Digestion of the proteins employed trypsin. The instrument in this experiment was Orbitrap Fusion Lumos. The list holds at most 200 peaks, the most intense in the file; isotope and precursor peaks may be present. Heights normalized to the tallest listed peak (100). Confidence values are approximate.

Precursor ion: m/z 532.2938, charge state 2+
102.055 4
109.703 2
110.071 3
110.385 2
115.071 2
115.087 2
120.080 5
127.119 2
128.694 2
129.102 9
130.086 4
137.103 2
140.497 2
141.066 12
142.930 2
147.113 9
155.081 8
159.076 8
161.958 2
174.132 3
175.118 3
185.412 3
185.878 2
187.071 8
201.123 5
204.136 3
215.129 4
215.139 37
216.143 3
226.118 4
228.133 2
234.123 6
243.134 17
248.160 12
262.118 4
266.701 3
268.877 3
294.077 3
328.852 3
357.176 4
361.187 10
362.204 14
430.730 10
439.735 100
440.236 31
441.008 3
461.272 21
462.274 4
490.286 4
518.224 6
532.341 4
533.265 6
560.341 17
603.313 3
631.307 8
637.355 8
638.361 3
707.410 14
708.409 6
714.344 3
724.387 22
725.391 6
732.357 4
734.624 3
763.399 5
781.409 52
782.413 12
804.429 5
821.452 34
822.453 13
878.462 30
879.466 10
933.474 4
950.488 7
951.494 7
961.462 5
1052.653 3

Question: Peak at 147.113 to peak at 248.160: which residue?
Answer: For a gap of 101.047, the match is threonine (T), with residue mass 101.048.

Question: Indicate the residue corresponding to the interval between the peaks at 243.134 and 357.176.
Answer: The gap equals 114.042 and corresponds to asparagine (N), which has a residue mass of 114.043.

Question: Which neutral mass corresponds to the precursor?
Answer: 1062.573 Da, where the mass equals 2 times (m/z − 1.00728).

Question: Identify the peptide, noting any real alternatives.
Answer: LENFVVNTK [99%]

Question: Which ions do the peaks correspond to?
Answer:
215.139 → a(2)+
821.452 → y(7)+
461.272 → y(4)+
243.134 → b(2)+
560.341 → y(5)+
362.204 → y(3)+
707.410 → y(6)+
822.453 → y(7)+ isotope
248.160 → y(2)+
361.187 → internal NFV
129.102 → y(1)-H2O+
147.113 → y(1)+
950.488 → y(8)+
951.494 → y(8)+ isotope
708.409 → y(6)+ isotope
120.080 → Imm-F
804.429 → y(7)-NH3+
357.176 → b(3)+
462.274 → y(4)+ isotope
130.086 → y(1)-NH3+
933.474 → y(8)-NH3+
102.055 → Imm-E
603.313 → b(5)+
216.143 → a(2)+ isotope
Probable second peptide in the scan: ADPGSFELTK, charge 2, m/z 532.77; its peaks: b(2)+ 187.071, y(4)+ 490.286, y(5)+ 637.355, y(6)+ 724.387, y(7)+ 781.409, y(8)+ 878.462